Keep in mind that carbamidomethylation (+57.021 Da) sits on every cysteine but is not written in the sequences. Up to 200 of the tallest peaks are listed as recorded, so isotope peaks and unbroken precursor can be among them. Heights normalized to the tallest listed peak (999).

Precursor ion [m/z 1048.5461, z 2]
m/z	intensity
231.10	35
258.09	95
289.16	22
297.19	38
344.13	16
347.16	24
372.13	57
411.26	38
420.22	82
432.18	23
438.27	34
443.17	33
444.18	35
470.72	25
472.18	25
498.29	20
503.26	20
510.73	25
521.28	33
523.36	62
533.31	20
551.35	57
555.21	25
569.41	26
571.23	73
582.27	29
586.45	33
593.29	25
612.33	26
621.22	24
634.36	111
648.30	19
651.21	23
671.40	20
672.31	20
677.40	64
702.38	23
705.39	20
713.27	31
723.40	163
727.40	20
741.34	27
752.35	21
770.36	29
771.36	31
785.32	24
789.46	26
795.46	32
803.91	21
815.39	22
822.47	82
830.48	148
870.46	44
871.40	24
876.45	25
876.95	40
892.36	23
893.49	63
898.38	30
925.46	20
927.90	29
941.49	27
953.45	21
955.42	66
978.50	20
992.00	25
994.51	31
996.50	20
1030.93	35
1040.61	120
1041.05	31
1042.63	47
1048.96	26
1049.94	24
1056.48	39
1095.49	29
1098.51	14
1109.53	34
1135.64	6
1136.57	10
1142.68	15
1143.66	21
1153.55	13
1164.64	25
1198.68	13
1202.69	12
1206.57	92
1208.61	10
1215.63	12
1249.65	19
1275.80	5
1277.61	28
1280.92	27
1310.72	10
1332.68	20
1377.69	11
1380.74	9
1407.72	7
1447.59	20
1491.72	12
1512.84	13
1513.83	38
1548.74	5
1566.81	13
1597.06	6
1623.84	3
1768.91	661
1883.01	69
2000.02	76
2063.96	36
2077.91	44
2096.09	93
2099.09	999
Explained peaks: 420.22 (y3 +WSK), 521.28 (y4 +T), 634.36 (y5 +I), 830.48 (y7 +PV), 1040.61 (y9 +PL), 1198.68 (y11 +GT), 1768.91 (y16), 941.49 (y17^2 +I), 770.36 (b7), 955.42 (b9 +QG), 1056.48 (b10 +T), 503.26 (y4-H2O), 1380.74 (y13-NH3), 876.45 (y16-NH3^2), 752.35 (b7-H2O), 2096.09 (parent), 372.13 (internal PCN), 411.26 (internal PVIT), 443.17 (internal PCNA), 571.23 (internal PCNAQ)
Proposed peptide: VDIPCNAQGTPLPVITWSK - confident, 99%
Modified residues: only the fixed ones
Chemical formula: C94H150N24O28S
Precursor mass error: +0.2 ppm
Explained intensity: 31%
Cleavages seen: 10 of 18
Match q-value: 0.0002
Source protein: Hemicentin-1 (HMCN1, Q96RW7)
Residues: 1188-1206
Species: Homo sapiens
Observed mass: 2095.078 Da
Stretches of unproven order: V1-D2, P4-A7, P11-L12, P13-V14, W17-K19

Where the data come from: The sample was obtained from Homo sapiens. Protease: trypsin. The mass spectrometer used for acquisition was timsTOF Pro. The software merged each recognised isotope cluster into one peak at charge 1.